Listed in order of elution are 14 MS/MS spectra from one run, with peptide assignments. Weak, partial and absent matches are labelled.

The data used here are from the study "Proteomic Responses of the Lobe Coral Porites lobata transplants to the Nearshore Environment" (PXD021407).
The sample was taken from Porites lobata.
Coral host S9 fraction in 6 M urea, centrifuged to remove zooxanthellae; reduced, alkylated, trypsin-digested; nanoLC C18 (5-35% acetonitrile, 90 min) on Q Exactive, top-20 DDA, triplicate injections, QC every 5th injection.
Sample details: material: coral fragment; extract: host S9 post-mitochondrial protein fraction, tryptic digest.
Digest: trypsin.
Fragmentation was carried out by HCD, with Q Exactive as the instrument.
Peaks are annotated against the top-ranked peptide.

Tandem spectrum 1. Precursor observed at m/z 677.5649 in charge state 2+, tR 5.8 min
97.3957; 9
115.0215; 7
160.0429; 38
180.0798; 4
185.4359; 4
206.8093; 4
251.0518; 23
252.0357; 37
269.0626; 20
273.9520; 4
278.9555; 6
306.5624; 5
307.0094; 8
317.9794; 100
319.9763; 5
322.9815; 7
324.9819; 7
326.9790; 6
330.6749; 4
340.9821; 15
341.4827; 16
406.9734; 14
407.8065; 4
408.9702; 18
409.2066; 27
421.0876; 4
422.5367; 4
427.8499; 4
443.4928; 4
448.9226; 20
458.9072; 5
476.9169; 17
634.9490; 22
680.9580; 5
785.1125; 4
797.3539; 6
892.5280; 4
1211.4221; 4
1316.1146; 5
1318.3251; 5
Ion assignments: nothing assigned
Proposed peptide: not identified
Measured neutral mass: 1353.115 Da

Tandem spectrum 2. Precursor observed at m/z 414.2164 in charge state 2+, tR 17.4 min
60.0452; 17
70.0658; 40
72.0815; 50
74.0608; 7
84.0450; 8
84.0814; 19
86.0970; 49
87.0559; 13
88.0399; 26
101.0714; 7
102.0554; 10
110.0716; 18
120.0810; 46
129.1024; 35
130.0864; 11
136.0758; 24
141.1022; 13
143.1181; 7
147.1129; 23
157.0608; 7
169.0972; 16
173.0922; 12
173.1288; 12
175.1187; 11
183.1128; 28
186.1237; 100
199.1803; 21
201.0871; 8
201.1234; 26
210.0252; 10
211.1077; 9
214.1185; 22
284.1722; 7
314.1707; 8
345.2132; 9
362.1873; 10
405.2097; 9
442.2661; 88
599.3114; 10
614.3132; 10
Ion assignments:
* 147.11 = y(1)
* 345.21 = y(3)
* 442.27 = y(4)
* 614.31 = y(6)
* 214.12 = b(2)
* 129.10 = y(1)-H2O
* 130.09 = y(1)-NH3
* 87.06 = a(1)
* 186.12 = a(2)
* 405.21 = prec-H2O 2+
* 70.07 = Imm-P
* 72.08 = Imm-V
* 74.06 = Imm-T
* 84.08 = Imm-K-NH3
* 88.04 = Imm-D
Proposed peptide: NVGDPPTK, probability 65%; or other, probability 35%
Measured neutral mass: 826.418 Da

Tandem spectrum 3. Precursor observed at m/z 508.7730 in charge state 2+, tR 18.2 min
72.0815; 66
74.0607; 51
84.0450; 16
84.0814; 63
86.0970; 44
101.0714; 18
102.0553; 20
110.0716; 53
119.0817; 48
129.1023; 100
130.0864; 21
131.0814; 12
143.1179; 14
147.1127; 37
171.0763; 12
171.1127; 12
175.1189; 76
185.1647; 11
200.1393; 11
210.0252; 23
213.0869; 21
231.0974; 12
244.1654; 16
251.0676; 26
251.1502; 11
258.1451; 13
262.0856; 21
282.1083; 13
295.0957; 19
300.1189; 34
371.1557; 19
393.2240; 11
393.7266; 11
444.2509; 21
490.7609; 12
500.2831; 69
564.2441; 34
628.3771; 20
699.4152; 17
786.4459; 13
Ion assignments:
* 175.12 = y(1)
* 500.28 = y(4)
* 628.38 = y(5)
* 699.42 = y(6)
* 786.45 = y(7)
* 393.73 = y(7) 2+
* 444.25 = y(8) 2+
* 231.10 = b(2)
* 213.09 = b(2)-H2O
* 300.12 = b(3)-H2O
* 371.16 = b(4)-H2O
* 102.06 = a(1)
* 72.08 = Imm-V
* 74.06 = Imm-T
* 84.05 = Imm-E-H2O
* 84.08 = Imm-K-NH3
Proposed peptide: [Acetyl]-STSAKPVER, probability 98%
Intensity explained: 47%; Bonds covered: 6 of 8; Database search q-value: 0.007; Organism: Porites lobata; Measured neutral mass: 1015.531 Da

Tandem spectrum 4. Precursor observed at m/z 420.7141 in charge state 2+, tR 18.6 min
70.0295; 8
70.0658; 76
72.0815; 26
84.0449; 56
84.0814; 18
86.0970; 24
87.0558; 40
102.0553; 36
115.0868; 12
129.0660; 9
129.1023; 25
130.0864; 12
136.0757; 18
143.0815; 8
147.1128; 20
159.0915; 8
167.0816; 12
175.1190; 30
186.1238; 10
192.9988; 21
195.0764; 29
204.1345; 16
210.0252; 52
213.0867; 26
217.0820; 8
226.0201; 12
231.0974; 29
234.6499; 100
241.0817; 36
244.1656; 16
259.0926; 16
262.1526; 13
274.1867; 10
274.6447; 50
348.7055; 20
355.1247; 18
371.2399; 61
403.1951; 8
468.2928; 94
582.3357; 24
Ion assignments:
* 175.12 = y(1)
* 274.19 = y(2)
* 371.24 = y(3)
* 468.29 = y(4)
* 234.65 = y(4) 2+
* 582.34 = y(5)
* 259.09 = b(2)
* 241.08 = b(2)-H2O
* 355.12 = b(3)-H2O
* 102.06 = a(1)
* 231.10 = a(2)
* 70.07 = Imm-P
* 72.08 = Imm-V
* 84.04 = Imm-E-H2O
* 87.06 = Imm-N
Proposed peptide: EENPPVR, probability 90%
Intensity explained: 59%; Bonds covered: 5 of 6; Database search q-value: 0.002; Measured neutral mass: 839.414 Da

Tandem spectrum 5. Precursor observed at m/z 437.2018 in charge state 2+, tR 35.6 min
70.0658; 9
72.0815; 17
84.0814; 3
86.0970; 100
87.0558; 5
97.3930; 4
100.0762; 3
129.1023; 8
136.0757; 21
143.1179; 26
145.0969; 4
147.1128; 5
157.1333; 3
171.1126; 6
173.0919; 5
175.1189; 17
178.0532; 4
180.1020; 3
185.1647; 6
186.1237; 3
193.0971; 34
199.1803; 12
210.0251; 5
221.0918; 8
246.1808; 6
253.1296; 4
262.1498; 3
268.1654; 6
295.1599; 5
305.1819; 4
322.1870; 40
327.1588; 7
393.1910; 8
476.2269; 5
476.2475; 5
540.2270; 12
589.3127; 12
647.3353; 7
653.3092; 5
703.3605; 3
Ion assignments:
* 175.12 = y(1)
* 262.15 = y(2)
* 393.19 = y(3)
* 540.23 = y(4)
* 653.31 = y(5)
* 327.16 = y(5) 2+
* 221.09 = b(2)
* 476.23 = y(4)-CH4SO
* 589.31 = y(5)-CH4SO
* 295.16 = y(5)-CH4SO 2+
* 193.10 = a(2)
* 86.10 = Imm-L/I
* 136.08 = Imm-Y
Proposed peptide: GYIM[Oxidation]MSR, probability 85%; or other, probability 15%
Intensity explained: 53%; Bonds covered: 5 of 6; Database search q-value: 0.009; Measured neutral mass: 872.389 Da

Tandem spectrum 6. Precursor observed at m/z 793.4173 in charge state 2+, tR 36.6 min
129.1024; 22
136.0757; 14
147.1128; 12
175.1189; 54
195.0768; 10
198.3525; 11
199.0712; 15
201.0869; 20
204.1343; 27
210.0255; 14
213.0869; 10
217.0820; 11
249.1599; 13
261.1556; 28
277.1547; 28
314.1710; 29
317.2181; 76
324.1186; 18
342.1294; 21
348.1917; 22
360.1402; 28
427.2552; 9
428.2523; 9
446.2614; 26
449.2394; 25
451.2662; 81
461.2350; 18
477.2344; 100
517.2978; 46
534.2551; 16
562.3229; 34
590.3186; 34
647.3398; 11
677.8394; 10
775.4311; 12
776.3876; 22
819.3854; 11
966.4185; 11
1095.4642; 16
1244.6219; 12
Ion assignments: nothing assigned
Proposed peptide: no reliable match
Measured neutral mass: 1584.820 Da

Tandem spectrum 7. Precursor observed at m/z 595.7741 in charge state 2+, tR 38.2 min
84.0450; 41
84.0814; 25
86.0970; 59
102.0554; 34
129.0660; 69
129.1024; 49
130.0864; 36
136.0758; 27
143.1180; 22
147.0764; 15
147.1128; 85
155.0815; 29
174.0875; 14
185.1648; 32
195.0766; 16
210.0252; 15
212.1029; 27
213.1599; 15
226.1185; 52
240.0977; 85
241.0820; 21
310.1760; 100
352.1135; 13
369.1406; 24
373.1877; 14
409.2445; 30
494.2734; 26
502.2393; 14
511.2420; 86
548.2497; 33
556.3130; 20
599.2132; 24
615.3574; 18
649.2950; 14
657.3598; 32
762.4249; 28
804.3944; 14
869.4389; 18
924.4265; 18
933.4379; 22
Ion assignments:
* 147.11 = y(1)
* 310.18 = y(2)
* 409.24 = y(3)
* 556.31 = y(4)
* 657.36 = y(5)
* 804.39 = y(6)
* 933.44 = y(7)
* 129.10 = y(1)-H2O
* 130.09 = y(1)-NH3
* 869.44 = y(7)-CH4SO
* 240.10 = b(2)-H2O
* 241.08 = b(2)-NH3
* 369.14 = b(3)-H2O
* 102.06 = a(1)
* 84.05 = Imm-E-H2O
* 84.08 = Imm-K-NH3
* 136.08 = Imm-Y
Proposed peptide: EQEM[Oxidation]TFVYK, probability 99%
Intensity explained: 50%; Bonds covered: 7 of 8; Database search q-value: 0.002; Organism: Porites lobata; Measured neutral mass: 1189.534 Da

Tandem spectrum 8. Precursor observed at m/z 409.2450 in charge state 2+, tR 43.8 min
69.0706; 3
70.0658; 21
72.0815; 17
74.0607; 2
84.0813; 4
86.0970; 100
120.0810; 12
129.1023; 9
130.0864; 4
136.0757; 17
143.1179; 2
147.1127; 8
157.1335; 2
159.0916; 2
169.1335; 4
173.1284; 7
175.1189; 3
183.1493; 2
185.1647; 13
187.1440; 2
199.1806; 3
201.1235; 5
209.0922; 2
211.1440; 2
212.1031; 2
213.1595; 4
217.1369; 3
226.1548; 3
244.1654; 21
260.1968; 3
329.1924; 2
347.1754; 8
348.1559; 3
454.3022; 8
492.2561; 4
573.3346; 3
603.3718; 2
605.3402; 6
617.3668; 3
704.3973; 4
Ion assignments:
* 147.11 = y(1)
* 244.17 = y(2)
* 454.30 = y(4)
* 617.37 = y(5)
* 704.40 = y(6)
* 201.12 = b(2)
* 129.10 = y(1)-H2O
* 130.09 = y(1)-NH3
* 226.15 = y(2)-H2O
* 173.13 = a(2)
* 183.15 = PL-CO internal
* 211.14 = PL internal
* 348.16 = SYP internal
* 70.07 = Imm-P
* 84.08 = Imm-K-NH3
* 86.10 = Imm-L/I
* 136.08 = Imm-Y
Proposed peptide: ISYPLPK, probability 85%; or other, probability 15%
Intensity explained: 68%; Bonds covered: 5 of 6; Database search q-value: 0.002; Measured neutral mass: 816.475 Da

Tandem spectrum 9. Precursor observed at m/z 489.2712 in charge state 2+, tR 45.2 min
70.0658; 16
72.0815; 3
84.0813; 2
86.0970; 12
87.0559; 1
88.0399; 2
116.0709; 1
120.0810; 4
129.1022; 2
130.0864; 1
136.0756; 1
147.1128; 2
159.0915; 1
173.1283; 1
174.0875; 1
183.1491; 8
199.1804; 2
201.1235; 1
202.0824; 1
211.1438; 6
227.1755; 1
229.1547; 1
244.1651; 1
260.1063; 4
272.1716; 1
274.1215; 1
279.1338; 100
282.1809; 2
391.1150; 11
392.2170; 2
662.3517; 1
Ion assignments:
* 147.11 = y(1)
* 662.35 = y(5)
* 129.10 = y(1)-H2O
* 130.09 = y(1)-NH3
* 84.08 = Imm-K-NH3
* 86.10 = Imm-L/I
Proposed peptide: TLTC[Carbamidomethyl]LLEK, probability 55%; or other, probability 45%
Measured neutral mass: 976.528 Da

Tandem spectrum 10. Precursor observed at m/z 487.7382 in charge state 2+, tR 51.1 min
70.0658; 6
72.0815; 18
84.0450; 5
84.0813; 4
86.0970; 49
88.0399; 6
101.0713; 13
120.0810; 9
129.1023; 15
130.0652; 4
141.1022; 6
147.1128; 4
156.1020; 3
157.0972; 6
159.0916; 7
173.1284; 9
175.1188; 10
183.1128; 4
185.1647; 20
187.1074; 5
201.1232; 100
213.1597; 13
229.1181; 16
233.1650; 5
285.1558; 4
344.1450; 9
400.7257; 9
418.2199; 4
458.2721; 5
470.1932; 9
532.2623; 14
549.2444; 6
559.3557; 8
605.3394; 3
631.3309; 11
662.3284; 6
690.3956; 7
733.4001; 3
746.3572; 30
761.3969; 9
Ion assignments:
* 175.12 = y(1)
* 418.22 = y(3)
* 532.26 = y(4)
* 631.33 = y(5)
* 746.36 = y(6)
* 229.12 = b(2)
* 344.15 = b(3)
* 88.04 = a(1)
* 201.12 = a(2)
* 72.08 = Imm-V
* 86.10 = Imm-L/I
* 159.09 = Imm-W
Proposed peptide: DIDVNGWR, probability 85%; or other, probability 15%
Intensity explained: 58%; Bonds covered: 5 of 7; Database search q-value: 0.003; Organism: Porites lobata; Measured neutral mass: 973.462 Da

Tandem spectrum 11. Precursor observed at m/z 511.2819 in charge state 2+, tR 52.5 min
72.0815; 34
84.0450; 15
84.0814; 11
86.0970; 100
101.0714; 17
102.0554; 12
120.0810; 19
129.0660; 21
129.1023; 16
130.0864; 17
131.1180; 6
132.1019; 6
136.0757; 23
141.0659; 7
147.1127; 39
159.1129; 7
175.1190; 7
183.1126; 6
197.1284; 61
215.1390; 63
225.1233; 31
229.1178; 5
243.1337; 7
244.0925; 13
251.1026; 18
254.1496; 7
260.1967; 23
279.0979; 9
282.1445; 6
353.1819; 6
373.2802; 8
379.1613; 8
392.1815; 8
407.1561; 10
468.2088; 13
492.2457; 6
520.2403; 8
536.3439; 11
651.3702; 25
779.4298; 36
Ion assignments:
* 147.11 = y(1)
* 260.20 = y(2)
* 373.28 = y(3)
* 536.34 = y(4)
* 651.37 = y(5)
* 779.43 = y(7)
* 243.13 = b(2)
* 129.10 = y(1)-H2O
* 130.09 = y(1)-NH3
* 225.12 = b(2)-H2O
* 282.14 = b(3)-H2O
* 353.18 = b(4)-H2O
* 468.21 = b(5)-H2O
* 102.06 = a(1)
* 215.14 = a(2)
* 101.07 = GA-CO internal
* 129.07 = GA internal
* 244.09 = GAD internal
* 251.10 = DY-CO internal
* 279.10 = DY internal
* 392.18 = DYI internal
* 407.16 = GADY internal
* 84.05 = Imm-E-H2O
* 84.08 = Imm-K-NH3
* 86.10 = Imm-L/I
* 136.08 = Imm-Y
Proposed peptide: ELGADYIIK, probability 98%
Intensity explained: 75%; Bonds covered: 6 of 8; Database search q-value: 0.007; Organism: Porites lobata; Measured neutral mass: 1020.549 Da

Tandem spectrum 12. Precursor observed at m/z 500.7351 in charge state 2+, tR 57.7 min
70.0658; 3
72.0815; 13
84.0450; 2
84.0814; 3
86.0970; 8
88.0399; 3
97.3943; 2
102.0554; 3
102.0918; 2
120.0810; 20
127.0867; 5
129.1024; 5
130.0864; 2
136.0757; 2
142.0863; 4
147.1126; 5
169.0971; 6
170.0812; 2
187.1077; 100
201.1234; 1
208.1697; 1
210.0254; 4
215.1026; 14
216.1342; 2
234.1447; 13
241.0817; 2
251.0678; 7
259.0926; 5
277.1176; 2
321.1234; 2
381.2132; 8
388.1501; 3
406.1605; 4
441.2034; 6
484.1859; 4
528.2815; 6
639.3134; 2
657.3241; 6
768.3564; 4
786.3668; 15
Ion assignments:
* 147.11 = y(1)
* 234.14 = y(2)
* 381.21 = y(3)
* 528.28 = y(4)
* 657.32 = y(5)
* 786.37 = y(6)
* 215.10 = b(2)
* 129.10 = y(1)-H2O
* 130.09 = y(1)-NH3
* 216.13 = y(2)-H2O
* 639.31 = y(5)-H2O
* 768.36 = y(6)-H2O
* 88.04 = a(1)
* 187.11 = a(2)
* 241.08 = EE-H2O internal
* 259.09 = EE internal
* 277.12 = EF internal
* 388.15 = EEF-H2O internal
* 406.16 = EEF internal
* 72.08 = Imm-V
* 84.05 = Imm-E-H2O
* 84.08 = Imm-K-NH3
* 102.06 = Imm-E
* 120.08 = Imm-F
Proposed peptide: DVEEFFSK, probability 98%
Intensity explained: 80%; Bonds covered: 6 of 7; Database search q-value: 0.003; Organism: Porites lobata; Measured neutral mass: 999.456 Da

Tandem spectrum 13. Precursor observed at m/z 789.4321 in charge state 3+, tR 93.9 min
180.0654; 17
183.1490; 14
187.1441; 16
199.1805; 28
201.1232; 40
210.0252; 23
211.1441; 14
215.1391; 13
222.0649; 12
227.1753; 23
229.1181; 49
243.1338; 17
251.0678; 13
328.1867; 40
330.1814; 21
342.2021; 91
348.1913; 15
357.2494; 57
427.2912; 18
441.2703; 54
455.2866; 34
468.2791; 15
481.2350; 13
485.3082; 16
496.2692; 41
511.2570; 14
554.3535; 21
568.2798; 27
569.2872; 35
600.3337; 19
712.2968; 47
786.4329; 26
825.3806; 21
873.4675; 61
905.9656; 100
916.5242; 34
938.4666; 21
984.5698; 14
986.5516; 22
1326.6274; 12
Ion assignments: nothing assigned
Proposed peptide: no reliable match
Measured neutral mass: 2365.274 Da

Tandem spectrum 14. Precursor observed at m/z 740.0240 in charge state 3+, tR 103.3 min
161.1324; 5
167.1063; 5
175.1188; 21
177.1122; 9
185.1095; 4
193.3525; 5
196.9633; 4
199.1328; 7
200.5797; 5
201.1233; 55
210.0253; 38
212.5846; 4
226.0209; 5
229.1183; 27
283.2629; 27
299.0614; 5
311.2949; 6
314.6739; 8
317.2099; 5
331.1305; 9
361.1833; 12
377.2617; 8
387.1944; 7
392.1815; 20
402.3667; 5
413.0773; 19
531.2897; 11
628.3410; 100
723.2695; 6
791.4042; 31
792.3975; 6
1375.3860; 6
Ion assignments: nothing assigned
Proposed peptide: none found
Measured neutral mass: 2217.050 Da